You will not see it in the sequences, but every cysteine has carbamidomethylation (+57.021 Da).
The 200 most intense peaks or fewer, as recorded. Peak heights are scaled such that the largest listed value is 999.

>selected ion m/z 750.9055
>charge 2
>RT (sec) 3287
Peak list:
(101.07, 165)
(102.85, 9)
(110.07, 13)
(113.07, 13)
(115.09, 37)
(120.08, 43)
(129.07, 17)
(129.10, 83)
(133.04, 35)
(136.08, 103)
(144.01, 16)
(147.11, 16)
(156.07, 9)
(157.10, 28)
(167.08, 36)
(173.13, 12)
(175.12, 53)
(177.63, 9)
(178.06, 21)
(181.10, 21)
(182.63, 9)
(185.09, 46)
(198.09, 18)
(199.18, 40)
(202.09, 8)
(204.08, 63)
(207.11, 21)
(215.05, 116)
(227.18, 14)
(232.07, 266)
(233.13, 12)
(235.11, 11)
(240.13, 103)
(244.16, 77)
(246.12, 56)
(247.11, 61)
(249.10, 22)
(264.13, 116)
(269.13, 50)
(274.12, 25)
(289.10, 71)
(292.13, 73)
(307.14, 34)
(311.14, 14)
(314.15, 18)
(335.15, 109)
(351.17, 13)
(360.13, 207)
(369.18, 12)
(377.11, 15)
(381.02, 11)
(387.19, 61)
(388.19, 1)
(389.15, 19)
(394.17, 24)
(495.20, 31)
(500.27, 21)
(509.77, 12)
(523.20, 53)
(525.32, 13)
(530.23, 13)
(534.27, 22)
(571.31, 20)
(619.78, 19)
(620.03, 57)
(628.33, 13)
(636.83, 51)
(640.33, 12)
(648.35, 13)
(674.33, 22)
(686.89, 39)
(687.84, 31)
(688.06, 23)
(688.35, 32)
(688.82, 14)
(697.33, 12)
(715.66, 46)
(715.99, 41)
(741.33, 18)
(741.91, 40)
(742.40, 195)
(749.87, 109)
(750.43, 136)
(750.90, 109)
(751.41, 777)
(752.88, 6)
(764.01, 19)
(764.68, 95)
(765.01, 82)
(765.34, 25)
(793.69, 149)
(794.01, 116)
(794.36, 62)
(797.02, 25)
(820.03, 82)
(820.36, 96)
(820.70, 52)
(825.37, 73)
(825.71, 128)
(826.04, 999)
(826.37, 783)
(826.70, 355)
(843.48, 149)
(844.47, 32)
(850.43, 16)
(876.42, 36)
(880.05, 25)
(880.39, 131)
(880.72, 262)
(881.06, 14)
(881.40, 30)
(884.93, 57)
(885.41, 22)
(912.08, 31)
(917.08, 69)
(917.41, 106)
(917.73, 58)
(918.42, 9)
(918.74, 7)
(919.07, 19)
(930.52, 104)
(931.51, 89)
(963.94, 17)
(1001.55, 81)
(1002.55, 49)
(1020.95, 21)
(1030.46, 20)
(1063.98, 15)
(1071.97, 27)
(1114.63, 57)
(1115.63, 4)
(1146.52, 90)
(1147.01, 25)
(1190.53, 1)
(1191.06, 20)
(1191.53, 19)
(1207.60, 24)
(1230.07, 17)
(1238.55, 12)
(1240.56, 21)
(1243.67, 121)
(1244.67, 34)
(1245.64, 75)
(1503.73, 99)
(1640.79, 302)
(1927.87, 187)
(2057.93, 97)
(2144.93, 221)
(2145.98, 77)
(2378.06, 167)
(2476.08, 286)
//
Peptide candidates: {"EKELASPVLNICK": 0.90}
PTMs: only the fixed ones
Monoisotopic mass: 1499.8018 Da
Explained intensity: 12%
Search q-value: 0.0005
Source protein: GH11706p (Dmel\CG14355, Q9VFM5)
Protein positions: 619-631
Organism: Drosophila melanogaster
Ions assigned: 129.10 y1-H2O+ | 133.04 imm C(cam) | 147.11 y1+ | 240.13 b2-H2O+ | 307.14 y2+ | 369.18 b3-H2O+ | 387.19 b3+ | 388.19 b3+ 13C | 500.27 b4+ | 534.27 y4+ | 571.31 b5+ | 640.33 b6-H2O+ | 741.91 precursor-H2O++ | 742.40 precursor-NH3++ | 843.48 y7+ | 844.47 y7+ 13C | 930.52 y8+ | 1001.55 y9+ | 1002.55 y9+ 13C | 1114.63 y10+ | 1115.63 y10+ 13C | 1243.67 y11+ | 1244.67 y11+ 13C
Probably mixed in: ACQYPSFSECQHEELNTSRPIECR, 4+, precursor 750.33. Ions: 175.12 y1+ | 232.07 b2+ | 335.15 y2+ | 360.13 b3+ | 523.20 b4+ | 674.33 y5+ | 1245.64 y10+ | 1503.73 y12+ | 1640.79 y13+ | 2057.93 y16+

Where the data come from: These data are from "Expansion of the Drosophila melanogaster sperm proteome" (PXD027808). Species of origin: Drosophila melanogaster. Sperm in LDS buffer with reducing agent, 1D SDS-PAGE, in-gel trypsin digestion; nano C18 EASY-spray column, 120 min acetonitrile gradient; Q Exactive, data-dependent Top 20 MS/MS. Sample conditions: strain: w1118; material: sperm from seminal vesicles; time: 7 days old; medium: cornmeal medium. The peptides result from digestion with trypsin. Acquired on Q Exactive.